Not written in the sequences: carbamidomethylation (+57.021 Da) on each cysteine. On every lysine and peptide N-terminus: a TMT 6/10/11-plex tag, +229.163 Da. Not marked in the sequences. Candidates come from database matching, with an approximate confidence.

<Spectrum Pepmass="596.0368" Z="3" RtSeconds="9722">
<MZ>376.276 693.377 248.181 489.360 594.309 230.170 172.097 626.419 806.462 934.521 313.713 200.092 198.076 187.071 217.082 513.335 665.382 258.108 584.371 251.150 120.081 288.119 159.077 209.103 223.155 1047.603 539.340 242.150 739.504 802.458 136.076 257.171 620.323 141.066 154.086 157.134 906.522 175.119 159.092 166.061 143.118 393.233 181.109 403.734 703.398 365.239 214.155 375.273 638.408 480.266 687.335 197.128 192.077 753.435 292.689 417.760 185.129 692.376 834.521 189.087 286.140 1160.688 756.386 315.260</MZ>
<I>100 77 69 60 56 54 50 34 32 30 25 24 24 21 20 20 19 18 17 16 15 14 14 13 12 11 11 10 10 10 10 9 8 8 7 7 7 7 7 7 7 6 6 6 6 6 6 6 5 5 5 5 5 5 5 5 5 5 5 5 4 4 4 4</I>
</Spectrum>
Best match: YSNVIQLLHIK
Confidence: 99%
Chemical formula: C78[13C]8H142N18[15N]2O20; Mass error: -1.8 ppm; Share of listed intensity explained: 54%; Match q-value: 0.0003; Protein's organism: Homo sapiens; Neutral mass: 1785.089 Da
Assignments: 136.076 Imm-Y, 214.155 internal-IQ-CO, 223.155 internal-LH-CO, 230.170 whole tag, 242.150 internal-IQ, 251.150 internal-LH, 313.713 y_3²⁺, 365.239 a_1, 376.276 y_1, 393.233 b_1, 480.266 b_2, 489.360 y_2, 594.309 b_3, 626.419 y_3, 665.382 a_4, 693.377 b_4, 739.504 y_4, 806.462 b_5, 906.522 a_6, 934.521 b_6, 1047.603 b_7, 1160.688 b_8

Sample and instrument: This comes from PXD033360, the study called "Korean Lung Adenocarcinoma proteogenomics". The sample is from Homo sapiens. Recorded for this sample: material: lung tissue; clinical group: never-smoker lung adenocarcinoma without EGFR or ALK alteration; extract: tryptic peptides, high-pH reversed-phase fraction, global proteome; fraction: 15. The protein sample was treated with trypsin for digestion. The peptide ions were fragmented by HCD; the mass spectrometer was Q Exactive.